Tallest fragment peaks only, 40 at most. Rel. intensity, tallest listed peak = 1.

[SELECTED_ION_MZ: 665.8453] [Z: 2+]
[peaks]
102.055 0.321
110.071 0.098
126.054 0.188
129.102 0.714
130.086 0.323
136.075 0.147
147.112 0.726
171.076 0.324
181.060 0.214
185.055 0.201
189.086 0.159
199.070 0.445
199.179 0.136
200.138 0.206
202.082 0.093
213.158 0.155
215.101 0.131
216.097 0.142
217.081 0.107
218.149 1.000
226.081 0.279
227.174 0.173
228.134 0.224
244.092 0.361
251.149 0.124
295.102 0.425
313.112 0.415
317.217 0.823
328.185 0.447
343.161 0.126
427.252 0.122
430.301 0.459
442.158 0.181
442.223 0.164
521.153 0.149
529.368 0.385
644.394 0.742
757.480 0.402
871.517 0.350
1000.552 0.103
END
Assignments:
y1 +K	147.112
y2 +A	218.149
y3 +V	317.217
y4 +I	430.301
y5 +V	529.368
y6 +D	644.394
y7 +L	757.480
y8 +N	871.517
b2 +ES	217.081
y1-H2O	129.102
y1-NH3	130.086
y2-H2O	200.138
b2-H2O	199.070
b3-H2O	313.112
b4-H2O	442.158
a1	102.055
a2	189.086
internal SN	202.082
internal VI	213.158
internal DV	215.101
internal NE-CO	216.097
internal NE-H2O	226.081
internal NL	228.134
internal NE	244.092
internal LDV	328.185
internal NLD	343.161
internal DVIV	427.252
Best match: ESNENLDVIVAK, 0.99
PTMs: none | Precursor mass error: -1.2 ppm | Explained intensity: 80% | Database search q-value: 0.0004

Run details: Enzyme used for proteolysis: trypsin. Tandem mass spectra were obtained on Q Exactive. The peak lists were processed by MaxQuant, which moves fragments of known charge to their 1+ m/z.